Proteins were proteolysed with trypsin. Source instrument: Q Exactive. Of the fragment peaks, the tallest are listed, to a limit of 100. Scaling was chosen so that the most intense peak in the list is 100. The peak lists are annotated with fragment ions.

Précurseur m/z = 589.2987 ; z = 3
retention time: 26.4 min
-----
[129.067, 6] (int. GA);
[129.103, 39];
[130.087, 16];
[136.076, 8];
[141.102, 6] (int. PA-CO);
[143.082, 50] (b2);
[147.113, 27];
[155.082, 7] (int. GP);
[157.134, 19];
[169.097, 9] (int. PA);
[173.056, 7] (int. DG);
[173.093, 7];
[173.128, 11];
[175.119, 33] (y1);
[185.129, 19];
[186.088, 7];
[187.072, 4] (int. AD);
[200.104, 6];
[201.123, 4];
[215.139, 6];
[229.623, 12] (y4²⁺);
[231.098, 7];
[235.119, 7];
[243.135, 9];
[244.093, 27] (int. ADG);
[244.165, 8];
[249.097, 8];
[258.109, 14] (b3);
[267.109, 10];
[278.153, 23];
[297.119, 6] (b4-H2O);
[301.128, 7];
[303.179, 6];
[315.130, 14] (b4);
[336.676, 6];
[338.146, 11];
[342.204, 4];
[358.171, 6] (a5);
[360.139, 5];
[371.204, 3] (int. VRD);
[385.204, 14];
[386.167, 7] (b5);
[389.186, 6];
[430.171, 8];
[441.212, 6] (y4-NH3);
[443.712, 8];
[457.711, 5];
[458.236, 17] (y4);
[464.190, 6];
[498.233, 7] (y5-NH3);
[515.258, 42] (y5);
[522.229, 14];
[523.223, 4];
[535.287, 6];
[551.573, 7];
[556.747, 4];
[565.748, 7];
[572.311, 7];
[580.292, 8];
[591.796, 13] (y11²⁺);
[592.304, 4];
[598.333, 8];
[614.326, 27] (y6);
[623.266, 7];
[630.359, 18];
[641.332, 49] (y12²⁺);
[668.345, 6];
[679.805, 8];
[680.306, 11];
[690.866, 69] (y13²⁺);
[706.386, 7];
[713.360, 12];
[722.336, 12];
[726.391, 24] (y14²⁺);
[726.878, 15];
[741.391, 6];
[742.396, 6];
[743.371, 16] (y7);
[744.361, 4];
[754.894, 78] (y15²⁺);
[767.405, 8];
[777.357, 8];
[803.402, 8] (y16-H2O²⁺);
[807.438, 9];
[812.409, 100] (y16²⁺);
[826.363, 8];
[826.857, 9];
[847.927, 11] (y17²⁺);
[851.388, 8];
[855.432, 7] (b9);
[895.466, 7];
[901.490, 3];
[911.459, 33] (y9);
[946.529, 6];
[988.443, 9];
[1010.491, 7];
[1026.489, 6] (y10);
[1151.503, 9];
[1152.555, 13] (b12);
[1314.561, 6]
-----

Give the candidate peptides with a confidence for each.
- AADGAVVRDPAEVGPGER	99%
Probable second peptide in the scan: IAEHYYHESIDEMK, charge 3, m/z 588.93; its peaks: 147.113 = y1, 185.129 = b2, 278.153 = y2, 722.336 = y6, 777.357 = b6, 851.388 = y7, 988.443 = y8, 1151.503 = y9, 1314.561 = y10